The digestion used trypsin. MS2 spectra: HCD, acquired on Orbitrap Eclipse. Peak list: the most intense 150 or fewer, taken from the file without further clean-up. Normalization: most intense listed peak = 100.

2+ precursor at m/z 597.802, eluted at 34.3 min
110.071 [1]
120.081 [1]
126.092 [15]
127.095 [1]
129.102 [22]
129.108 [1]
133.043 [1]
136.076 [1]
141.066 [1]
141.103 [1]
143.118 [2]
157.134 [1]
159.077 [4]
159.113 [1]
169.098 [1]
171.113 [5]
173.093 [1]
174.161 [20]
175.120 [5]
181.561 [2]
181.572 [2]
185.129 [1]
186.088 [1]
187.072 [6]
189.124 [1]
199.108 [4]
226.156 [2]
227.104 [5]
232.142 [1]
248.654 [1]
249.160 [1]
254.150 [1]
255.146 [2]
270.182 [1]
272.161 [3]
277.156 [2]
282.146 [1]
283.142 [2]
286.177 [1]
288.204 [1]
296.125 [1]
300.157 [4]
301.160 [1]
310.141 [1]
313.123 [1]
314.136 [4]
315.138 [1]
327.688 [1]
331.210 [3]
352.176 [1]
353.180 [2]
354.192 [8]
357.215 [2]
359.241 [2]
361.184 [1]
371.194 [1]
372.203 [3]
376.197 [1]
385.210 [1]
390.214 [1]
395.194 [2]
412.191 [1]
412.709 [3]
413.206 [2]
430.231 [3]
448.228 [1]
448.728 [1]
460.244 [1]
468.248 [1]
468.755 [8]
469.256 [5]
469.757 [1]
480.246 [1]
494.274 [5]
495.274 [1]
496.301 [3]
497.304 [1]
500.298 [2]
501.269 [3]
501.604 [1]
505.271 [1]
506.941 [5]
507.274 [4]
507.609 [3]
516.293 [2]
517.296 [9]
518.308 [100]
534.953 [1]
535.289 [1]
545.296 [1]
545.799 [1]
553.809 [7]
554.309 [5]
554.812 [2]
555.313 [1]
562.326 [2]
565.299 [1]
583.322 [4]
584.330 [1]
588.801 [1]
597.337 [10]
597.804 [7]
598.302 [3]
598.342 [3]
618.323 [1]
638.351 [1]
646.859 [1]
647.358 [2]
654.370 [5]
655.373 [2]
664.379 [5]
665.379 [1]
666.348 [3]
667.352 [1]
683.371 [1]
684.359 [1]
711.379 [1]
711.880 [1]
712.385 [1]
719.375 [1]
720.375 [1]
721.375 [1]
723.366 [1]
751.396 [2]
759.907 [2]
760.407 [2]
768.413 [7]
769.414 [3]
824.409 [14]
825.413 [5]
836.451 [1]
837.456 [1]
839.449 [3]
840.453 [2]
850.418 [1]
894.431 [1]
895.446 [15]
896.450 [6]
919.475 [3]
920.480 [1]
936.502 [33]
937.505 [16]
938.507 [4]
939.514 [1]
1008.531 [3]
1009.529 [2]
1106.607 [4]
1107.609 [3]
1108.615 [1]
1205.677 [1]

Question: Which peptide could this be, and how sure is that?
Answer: GELAC(cam)K(ac)YGVR [99%]

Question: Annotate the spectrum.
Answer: y1+ at 175.120, y3+ at 331.210, y4+ at 494.274, y5+ at 664.379, y6+ at 824.409, y6++ at 412.709, y7+ at 895.446, y7++ at 448.228, y8+ at 1008.531, b2+ at 187.072, b3+ at 300.157, b4+ at 371.194, y5-NH3+ at 647.358, b3-H2O+ at 282.146, b4-H2O+ at 353.180, a2+ at 159.077, a3+ at 272.161, precursor-H2O++ at 588.801, precursor++ at 597.804, immonium K(ac)-NH3 at 126.092, immonium C(cam) at 133.043, immonium Y at 136.076, immonium K(ac) at 143.118, immonium K(ac)-NH3 isotope at 127.095, b3+ isotope at 301.160, y7++ isotope at 448.728, y4+ isotope at 495.274, precursor++ isotope at 598.302, y5+ isotope at 665.379, y6+ isotope at 825.413, y7+ isotope at 896.450, y8+ isotope at 1009.529